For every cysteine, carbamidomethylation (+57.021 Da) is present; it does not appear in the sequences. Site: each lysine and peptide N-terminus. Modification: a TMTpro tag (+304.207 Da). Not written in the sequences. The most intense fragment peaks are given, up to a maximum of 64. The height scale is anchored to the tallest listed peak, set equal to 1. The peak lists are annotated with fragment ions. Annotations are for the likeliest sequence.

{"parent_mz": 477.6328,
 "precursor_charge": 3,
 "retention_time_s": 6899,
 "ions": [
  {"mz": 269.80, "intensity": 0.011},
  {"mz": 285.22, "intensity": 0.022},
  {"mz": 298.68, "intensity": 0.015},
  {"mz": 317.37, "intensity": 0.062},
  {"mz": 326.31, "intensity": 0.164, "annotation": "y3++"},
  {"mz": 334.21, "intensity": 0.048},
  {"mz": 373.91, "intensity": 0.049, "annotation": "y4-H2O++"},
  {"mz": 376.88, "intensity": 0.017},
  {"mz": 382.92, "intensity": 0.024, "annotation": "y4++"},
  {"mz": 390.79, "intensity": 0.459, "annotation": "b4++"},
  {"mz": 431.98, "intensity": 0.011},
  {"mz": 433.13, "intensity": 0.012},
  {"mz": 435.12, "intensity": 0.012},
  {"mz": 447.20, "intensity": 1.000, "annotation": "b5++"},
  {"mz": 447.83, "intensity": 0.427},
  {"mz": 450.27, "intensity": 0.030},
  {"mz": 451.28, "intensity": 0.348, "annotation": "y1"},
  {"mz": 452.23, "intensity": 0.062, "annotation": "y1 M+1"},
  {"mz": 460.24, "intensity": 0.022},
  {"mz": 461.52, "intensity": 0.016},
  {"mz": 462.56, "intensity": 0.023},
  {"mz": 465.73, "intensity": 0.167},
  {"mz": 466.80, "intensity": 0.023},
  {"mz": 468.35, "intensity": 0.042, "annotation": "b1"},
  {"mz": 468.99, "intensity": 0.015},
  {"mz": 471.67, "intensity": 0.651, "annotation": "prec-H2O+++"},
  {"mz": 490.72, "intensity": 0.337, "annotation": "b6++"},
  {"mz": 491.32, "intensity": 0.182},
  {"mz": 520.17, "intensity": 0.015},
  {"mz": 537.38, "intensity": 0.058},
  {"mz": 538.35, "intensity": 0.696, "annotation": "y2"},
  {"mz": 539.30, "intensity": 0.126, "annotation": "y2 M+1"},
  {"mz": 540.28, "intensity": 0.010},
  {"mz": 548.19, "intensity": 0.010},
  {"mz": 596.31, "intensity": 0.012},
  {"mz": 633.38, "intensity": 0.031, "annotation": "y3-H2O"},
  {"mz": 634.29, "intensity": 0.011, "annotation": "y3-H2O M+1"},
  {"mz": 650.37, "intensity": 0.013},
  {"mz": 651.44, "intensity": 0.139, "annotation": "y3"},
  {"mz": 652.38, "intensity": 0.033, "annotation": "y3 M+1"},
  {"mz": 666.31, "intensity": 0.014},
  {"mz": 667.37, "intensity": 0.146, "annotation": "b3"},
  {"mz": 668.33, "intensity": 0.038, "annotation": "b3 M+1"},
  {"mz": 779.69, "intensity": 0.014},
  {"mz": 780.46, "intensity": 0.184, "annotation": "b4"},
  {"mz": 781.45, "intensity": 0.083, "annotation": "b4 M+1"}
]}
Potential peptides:
1) YQALLSK [99%]
Mods: only the fixed ones
Monoisotopic mass: 1429.8790 Da
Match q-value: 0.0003
Observed mass: 1429.877 Da
Stretches of unproven order: Q2-A3

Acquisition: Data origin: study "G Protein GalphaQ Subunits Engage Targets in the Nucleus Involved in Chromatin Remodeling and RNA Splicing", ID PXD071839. The sample was sourced from Homo sapiens. The sample was digested using trypsin. Fragmentation was carried out by CID, with Orbitrap Fusion as the instrument. Fragment m/z values are accurate only to about 0.5.